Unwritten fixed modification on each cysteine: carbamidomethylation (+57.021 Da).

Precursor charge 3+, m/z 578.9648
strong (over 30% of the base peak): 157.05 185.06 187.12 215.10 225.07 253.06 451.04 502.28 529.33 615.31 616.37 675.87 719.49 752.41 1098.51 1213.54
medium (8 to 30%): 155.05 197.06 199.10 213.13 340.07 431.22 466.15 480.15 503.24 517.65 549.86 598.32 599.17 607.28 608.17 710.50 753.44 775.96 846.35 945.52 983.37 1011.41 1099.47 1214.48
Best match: ALLSHDSGSDHLAFVR(+10)
Match confidence: secure
Modified residues: a heavy SILAC label on R16; Calculated mass: 1733.8725 Da; Error: +0.1 ppm; Bond coverage: 9 of 15; Organism: Homo sapiens
Peak assignments:
mz,ion
185.06,y1 or b2
502.28,y4
157.05,a2
615.31,y5
675.87,y12^2
1213.54,y11
719.49,y13^2
1098.51,y10
752.41,y6
451.04,y12^3
616.37,y5 iso1
983.37,b10
607.28,y11^2
1214.48,y11 iso1
480.15,y13^3
431.22,y3
503.24,y4 iso1
1011.41,y9
710.50,y13-18^2
517.65,y14^3 or b15^3
549.86,y10^2
775.96,y14^2 or b15^2
598.32,y5-17 or y11-18^2
1099.47,y10 iso1
753.44,y6 iso1

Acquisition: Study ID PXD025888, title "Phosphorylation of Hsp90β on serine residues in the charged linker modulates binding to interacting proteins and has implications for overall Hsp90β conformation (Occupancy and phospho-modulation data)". Sample source (organism): Homo sapiens. Run on Orbitrap Fusion. The fragment scans are low resolution (about ±0.5 m/z).